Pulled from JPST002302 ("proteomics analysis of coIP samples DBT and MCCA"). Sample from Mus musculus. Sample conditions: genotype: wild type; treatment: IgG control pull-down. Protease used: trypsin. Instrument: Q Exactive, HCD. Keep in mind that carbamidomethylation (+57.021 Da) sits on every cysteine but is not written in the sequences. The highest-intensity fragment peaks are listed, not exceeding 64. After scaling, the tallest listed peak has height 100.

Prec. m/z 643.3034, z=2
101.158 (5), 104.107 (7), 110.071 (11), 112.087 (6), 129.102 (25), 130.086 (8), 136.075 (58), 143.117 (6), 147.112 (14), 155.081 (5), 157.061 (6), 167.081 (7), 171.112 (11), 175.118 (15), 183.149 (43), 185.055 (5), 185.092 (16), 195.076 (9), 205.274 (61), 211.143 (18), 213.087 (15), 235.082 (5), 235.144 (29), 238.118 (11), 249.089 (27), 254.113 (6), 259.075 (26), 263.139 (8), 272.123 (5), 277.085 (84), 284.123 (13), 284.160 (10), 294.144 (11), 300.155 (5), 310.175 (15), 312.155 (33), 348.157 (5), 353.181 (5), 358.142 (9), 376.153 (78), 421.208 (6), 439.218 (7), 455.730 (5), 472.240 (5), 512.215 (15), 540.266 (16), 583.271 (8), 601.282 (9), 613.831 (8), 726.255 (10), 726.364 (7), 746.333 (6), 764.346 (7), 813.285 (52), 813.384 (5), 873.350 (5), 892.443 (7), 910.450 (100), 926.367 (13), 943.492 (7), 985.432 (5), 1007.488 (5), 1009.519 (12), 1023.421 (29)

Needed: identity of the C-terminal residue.
K (lysine).

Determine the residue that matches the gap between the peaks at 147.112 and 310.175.
A gap of 163.063 fits tyrosine (Y), residue mass 163.063.

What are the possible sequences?
M(ox)EVPSSVTEYK (prob. 0.99)

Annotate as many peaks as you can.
{"y1": 147.11, "y2": 310.18, "y3": 439.22, "y4": 540.27, "y6": 726.36, "y8": 910.45, "y8++": 455.73, "y9": 1009.52, "b2": 277.09, "b3": 376.15, "b7": 746.33, "y1-H2O": 129.10, "y1-NH3": 130.09, "y3-H2O": 421.21, "y8-H2O": 892.44, "b2-CH4SO": 213.09, "b2-H2O": 259.08, "b3-CH4SO": 312.16, "b3-H2O": 358.14, "b6-CH4SO": 583.27, "a2": 249.09, "a3": 348.16, "internal PS-H2O": 167.08, "internal PS": 185.09, "internal PSS-H2O": 254.11, "internal PSS": 272.12, "internal VPS": 284.16, "internal PSSVT": 472.24, "internal PSSVTE": 601.28, "imm Y": 136.08}

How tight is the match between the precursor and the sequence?
Computed m/z 643.3027, giving +1.1 ppm error.

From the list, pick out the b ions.
b2, b3 and b7.